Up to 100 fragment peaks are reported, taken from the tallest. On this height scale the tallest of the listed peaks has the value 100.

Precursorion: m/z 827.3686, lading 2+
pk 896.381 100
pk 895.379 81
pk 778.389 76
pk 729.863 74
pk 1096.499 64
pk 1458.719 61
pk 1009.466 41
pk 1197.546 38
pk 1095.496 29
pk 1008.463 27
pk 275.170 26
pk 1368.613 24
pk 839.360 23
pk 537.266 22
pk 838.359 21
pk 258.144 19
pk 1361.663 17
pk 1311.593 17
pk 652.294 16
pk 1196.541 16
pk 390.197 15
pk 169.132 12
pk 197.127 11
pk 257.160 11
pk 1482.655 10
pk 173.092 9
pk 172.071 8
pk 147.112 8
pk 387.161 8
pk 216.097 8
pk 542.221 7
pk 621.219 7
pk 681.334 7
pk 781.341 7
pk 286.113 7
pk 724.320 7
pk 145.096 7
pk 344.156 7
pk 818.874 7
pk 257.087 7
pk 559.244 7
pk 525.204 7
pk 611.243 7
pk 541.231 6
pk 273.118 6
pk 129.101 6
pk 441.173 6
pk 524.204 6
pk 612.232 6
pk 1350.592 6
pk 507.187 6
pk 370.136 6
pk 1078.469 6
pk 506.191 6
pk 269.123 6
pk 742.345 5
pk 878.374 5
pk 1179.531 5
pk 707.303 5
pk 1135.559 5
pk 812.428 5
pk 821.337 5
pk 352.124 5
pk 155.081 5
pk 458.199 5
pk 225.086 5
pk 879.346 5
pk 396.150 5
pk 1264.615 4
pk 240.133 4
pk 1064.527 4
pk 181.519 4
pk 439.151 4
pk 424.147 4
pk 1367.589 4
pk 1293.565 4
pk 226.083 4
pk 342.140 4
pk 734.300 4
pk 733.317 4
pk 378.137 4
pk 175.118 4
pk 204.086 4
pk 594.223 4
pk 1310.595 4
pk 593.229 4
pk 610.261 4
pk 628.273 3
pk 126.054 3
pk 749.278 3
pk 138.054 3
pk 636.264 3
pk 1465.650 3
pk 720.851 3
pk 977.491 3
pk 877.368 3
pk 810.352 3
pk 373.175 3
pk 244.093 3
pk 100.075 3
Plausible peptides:
1) ATNGNTSLGGEDFDQK (firm, 99%)
Bond coverage: 14 of 15
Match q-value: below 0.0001
Protein: Heat shock protein (TGME49_251780, A0A125YYP6)
Observed mass: 1652.723 Da
Order taken from the database: A1-T2
Marked peaks:
147.112 → y1
275.170 → y2
390.197 → y3
537.266 → y4
652.294 → y5
781.341 → y6
838.359 → y7
895.379 → y8
1008.463 → y9
1095.496 → y10
1196.541 → y11
1310.595 → y12
1367.589 → y13
173.092 → b2
344.156 → b4
458.199 → b5
559.244 → b6
129.101 → y1-H2O
257.160 → y2-H2O
258.144 → y2-NH3
373.175 → y3-NH3
821.337 → y7-NH3
877.368 → y8-H2O
1078.469 → y10-NH3
1293.565 → y12-NH3
1350.592 → y13-NH3
155.081 → b2-H2O
269.123 → b3-H2O
441.173 → b5-NH3
541.231 → b6-H2O
542.221 → b6-NH3
628.273 → b7-H2O
742.345 → b8-NH3
145.096 → a2
226.083 → GGE-H2O internal
244.093 → GGE internal
273.118 → TNG internal
286.113 → NGN internal
387.161 → TNGN internal
506.191 → DFDQ internal

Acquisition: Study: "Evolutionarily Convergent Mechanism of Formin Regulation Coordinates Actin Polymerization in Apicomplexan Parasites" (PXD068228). The analysed material came from Toxoplasma gondii ME49. Sample details: strain: ME49; extract: in-gel tryptic digest. The enzyme used for digestion was trypsin. Mass spectrometer used: Orbitrap Eclipse.